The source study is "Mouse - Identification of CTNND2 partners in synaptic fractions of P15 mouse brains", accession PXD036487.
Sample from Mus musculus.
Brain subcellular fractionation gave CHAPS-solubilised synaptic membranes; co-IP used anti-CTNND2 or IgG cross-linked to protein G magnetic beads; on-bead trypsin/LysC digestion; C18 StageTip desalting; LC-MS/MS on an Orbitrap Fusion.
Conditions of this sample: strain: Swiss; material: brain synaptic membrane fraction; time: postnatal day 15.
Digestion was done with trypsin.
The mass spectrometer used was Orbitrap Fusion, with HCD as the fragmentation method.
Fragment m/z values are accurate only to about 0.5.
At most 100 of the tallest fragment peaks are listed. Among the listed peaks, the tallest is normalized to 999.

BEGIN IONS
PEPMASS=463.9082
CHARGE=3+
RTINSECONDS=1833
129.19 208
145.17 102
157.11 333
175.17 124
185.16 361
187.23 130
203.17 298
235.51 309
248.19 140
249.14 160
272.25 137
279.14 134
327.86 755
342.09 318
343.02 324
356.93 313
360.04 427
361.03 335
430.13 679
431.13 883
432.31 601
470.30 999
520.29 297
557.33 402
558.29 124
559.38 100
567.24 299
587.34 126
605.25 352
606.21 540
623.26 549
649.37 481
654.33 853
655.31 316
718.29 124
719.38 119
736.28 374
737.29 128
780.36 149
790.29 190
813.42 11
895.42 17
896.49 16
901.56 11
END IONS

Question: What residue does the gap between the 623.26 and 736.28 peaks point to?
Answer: The peaks are 113.02 apart, matching leucine or isoleucine (L/I) with residue mass 113.08.

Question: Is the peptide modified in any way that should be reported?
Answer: None.

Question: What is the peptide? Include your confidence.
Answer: QHEVEIPSPTPR
Posterior probability: 0.99

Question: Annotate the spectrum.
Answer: 175.17 y1, 272.25 y2, 187.23 y3^2, 470.30 y4, 557.33 y5, 279.14 y5^2, 654.33 y6, 327.86 y6^2, 896.49 y8, 623.26 b5, 736.28 b6, 157.11 y1-H2O, 249.14 b2-NH3, 605.25 b5-H2O, 606.21 b5-NH3, 718.29 b6-H2O, 558.29 y5 iso1, 655.31 y6 iso1, 737.29 b6 iso1